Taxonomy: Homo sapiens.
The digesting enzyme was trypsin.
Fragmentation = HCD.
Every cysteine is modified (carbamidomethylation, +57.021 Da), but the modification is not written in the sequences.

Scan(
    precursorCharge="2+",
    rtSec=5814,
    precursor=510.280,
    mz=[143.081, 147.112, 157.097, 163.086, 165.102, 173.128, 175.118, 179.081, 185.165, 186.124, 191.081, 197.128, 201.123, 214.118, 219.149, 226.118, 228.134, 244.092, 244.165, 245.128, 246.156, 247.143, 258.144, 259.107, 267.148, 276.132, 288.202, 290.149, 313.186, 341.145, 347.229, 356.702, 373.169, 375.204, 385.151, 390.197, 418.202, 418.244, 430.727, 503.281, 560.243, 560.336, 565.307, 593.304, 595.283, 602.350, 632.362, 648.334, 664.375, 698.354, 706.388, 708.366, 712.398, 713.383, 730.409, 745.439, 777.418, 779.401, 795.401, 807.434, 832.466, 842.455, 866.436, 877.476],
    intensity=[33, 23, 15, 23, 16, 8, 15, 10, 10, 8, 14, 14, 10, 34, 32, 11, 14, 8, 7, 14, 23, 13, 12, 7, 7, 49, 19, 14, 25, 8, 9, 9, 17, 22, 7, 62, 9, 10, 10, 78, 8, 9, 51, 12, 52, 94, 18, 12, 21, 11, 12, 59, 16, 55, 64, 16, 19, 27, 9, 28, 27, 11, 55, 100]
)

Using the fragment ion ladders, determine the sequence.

Precursor (2+) at m/z 510.280: neutral mass 1018.545 Da.

y ions read from the C-terminal end; the starting point is water plus a proton (19.018):
y1 147.112: +128.094 = K
y3 390.197: +243.085 = possibly D + Q, or E + N, or G + W (order not shown)
y4 503.281: +113.084 = L/I
y5 602.350: +99.069 = V
y6 730.409: +128.059 = Q
y7 877.476: +147.067 = F
From the last y ion to the intact peptide (MH+): 142.08 = a mass that would fit A + A

The b ions, taken from the N-terminus, build up from a proton (1.007):
b ion 143.081: +142.074 = a mass that would fit A + A
b ion 290.149: +147.068 = F

Sequence with mass gaps: <gap 142.074>FQVL<gap 243.085>K. Leu and Ile weigh the same, so both are written L.

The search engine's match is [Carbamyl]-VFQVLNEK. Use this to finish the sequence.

The gap of 142.074 is [Carbamyl]-V, calculated 142.074.
The gap of 243.085 is NE, calculated 243.086.
Total: 1018.545 Da calculated, 1018.545 Da from the precursor.

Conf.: 0.99
Peak annotations: y1 at 147.112, y3 at 390.197, y4 at 503.281, y5 at 602.350, y6 at 730.409, y7 at 877.476, b1 at 143.081, b2 at 290.149, y2-H2O at 258.144, y3-NH3 at 373.169, y6-H2O at 712.398, y6-NH3 at 713.383, y6-H2O^2 at 356.702, y7-NH3^2 at 430.727, int FQV at 375.204